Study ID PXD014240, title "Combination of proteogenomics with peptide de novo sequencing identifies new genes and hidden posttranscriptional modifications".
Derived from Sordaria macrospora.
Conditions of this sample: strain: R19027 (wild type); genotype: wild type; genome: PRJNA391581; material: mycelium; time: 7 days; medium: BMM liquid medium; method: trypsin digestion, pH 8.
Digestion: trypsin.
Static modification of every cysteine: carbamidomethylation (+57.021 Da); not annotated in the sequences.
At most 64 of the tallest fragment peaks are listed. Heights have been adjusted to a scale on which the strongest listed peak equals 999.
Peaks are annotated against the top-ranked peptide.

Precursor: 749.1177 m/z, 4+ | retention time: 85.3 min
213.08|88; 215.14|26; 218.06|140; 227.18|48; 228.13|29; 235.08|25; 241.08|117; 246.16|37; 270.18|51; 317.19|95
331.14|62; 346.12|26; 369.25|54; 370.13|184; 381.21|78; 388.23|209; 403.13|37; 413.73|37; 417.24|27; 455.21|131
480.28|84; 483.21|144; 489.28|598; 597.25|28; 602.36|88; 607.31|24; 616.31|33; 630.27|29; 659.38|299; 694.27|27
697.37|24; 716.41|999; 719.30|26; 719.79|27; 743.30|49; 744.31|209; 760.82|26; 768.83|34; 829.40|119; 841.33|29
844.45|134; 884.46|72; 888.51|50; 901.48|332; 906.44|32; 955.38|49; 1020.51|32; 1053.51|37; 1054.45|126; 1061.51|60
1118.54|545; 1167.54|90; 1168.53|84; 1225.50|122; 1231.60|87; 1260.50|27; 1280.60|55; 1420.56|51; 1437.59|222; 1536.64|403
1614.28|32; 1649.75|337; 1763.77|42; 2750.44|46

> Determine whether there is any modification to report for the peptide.
Yes. Reportable: cyclisation to pyroglutamate on the N-terminus.

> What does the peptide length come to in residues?
Length: 28 residues.

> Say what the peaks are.
y8 = 716.41, y5 = 489.28, y12 = 1118.54, b13 = 1536.64, b14 = 1649.75, y10 = 901.48, y7 = 659.38, b12 = 1437.59, y4 = 388.23, b6 = 744.31, b3 = 370.13, b4 = 483.21, int. GC = 218.06, y9 = 844.45, a4 = 455.21, b10 = 1225.50, b2 = 241.08, y3 = 317.19, y6 = 602.36, y13 = 1231.60, y10-NH3 = 884.46, int. LGC = 331.14, y11 = 1061.51, b12-NH3 = 1420.56, int. LI = 227.18, y9-H2O(2+) = 413.73, y2 = 246.16, b13(2+) = 768.83, y13(2+) = 616.31, int. IN = 228.13, b5 = 597.25, int. LT = 215.14, b12(2+) = 719.30, int. CGQ = 346.12, y13-H2O(2+) = 607.31

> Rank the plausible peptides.
(-17.03)-QEEINFTNHEPDVLILGCGQGGLTAAAR
P(correct): 0.99